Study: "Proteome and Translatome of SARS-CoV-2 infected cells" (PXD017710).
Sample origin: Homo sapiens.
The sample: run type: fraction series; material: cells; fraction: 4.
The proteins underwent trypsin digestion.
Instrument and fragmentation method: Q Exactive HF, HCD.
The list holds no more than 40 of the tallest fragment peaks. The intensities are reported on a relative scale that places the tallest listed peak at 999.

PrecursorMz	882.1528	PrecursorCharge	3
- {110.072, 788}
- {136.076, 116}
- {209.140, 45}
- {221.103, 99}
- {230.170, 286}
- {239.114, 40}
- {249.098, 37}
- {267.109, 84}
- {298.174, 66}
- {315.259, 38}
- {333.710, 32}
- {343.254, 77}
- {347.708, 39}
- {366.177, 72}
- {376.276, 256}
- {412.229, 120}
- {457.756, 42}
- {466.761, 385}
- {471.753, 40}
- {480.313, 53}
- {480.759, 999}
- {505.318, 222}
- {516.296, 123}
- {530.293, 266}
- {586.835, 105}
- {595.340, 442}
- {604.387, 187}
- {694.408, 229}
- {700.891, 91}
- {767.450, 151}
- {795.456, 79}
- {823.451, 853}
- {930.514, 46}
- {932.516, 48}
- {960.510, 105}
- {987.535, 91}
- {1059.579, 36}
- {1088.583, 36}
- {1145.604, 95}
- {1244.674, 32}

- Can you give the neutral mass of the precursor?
  Taking the proton mass 1.00728 off the m/z and then multiplying by 3 gives 2643.437 Da.

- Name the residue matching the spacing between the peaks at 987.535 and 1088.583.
  Delta = 101.048; match: threonine (T) (residue mass 101.048).

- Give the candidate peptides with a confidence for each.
  * [TMT6plex]-LHDVEHVLIDVGTGYYVEK[TMT6plex] (99%)

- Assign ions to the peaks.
  480.759 is b6^2, 823.451 is b5, 110.072 is imm. H, 595.340 is b3, 230.170 is tag ion, 530.293 is b7^2, 376.276 is y1, 694.408 is b4, 505.318 is y2, 604.387 is y3, 767.450 is y4, 412.229 is b5^2, 136.076 is imm. Y, 586.835 is b8^2, 960.510 is b6, 1145.604 is y8, 987.535 is y6, 700.891 is b10^2, 267.109 is int(EH), 795.456 is a5, 343.254 is b1, 366.177 is int(VEH), 298.174 is b3^2, 480.313 is b2, 932.516 is a6, 930.514 is y5, 471.753 is b6-H2O^2, 239.114 is int(EH-CO), 347.708 is b4^2, 315.259 is a1, 249.098 is int(EH-H2O), 1088.583 is y7, 1059.579 is b7, 1244.674 is y9

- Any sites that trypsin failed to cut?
  Zero missed sites.

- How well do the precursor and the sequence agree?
  Referenced to the computed m/z of 882.1511, the error is +2.0 ppm.

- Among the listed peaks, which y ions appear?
  y1, y2, y3, y4, y5, y6, y7, y8 and y9.